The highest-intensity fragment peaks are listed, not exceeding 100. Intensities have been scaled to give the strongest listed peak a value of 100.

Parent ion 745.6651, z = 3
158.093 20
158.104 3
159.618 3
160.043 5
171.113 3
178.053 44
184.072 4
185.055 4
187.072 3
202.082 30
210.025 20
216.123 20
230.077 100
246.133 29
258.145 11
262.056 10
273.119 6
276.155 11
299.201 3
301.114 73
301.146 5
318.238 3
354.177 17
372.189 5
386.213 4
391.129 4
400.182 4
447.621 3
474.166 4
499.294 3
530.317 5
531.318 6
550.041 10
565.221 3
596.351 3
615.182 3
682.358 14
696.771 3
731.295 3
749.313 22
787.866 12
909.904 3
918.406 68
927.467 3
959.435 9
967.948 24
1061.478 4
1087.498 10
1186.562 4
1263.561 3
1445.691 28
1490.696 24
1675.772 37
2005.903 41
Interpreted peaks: y2 (276.155); y6 (749.313); y12 (1445.691); y13²⁺ (787.866); y14 (1675.772); y15²⁺ (918.406); y17 (2005.903); b2 (230.077); b3 (301.114); b4 (400.182); y2-H2O (258.145); y6-H2O (731.295); a2 (202.082); a3 (273.119); a4 (372.189); int AV (171.113); int DA (187.072); int C(+57.02)TE (391.129); int PSC(+57.02)E (474.166)
Putative peptide: (+57.02)-GDAVC(+57.02)TESGWRPLPSC(+57.02)EEK (prob. 65%); alternatively GD(+57.02)AVC(+57.02)TESGWRPLPSC(+57.02)EEK (prob. 10%)

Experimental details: Sample source (organism): Homo sapiens. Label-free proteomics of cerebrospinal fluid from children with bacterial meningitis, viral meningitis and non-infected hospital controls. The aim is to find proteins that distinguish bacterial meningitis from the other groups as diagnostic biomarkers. Recorded for this sample: material: cerebrospinal fluid. The proteins underwent trypsin digestion. The mass spectrometer used for acquisition was Q Exactive. Peaks come from MaxQuant's processed lists, in which most multiply charged fragments are given as 1+.